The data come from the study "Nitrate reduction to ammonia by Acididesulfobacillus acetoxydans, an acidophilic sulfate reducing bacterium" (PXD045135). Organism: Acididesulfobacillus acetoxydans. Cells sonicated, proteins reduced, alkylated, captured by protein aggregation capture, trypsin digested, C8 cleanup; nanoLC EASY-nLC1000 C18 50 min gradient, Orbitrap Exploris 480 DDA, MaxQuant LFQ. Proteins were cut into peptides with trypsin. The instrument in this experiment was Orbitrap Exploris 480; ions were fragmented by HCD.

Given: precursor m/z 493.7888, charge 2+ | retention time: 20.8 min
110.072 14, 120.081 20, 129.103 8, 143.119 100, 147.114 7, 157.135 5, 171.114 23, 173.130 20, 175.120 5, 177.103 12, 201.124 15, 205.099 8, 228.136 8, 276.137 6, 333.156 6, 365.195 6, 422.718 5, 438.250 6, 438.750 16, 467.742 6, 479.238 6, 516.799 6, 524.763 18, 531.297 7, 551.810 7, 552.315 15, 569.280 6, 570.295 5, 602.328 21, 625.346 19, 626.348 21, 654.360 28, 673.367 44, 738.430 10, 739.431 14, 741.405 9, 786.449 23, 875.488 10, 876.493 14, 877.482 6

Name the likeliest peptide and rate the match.
1. SLIAAINER, probability 99%

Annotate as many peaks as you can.
y1 (175.120), y4 (531.297), y5 (602.328), y6 (673.367), y7 (786.449), b2 (201.124), a2 (173.130)
Apparently also in the isolation window: GLGFAGVHIGGHNIK, charge 3, m/z 492.94; its peaks: y1 (147.114), b2 (171.114), b3 (228.136), y6 (625.346), y7 (738.430), y8 (875.488)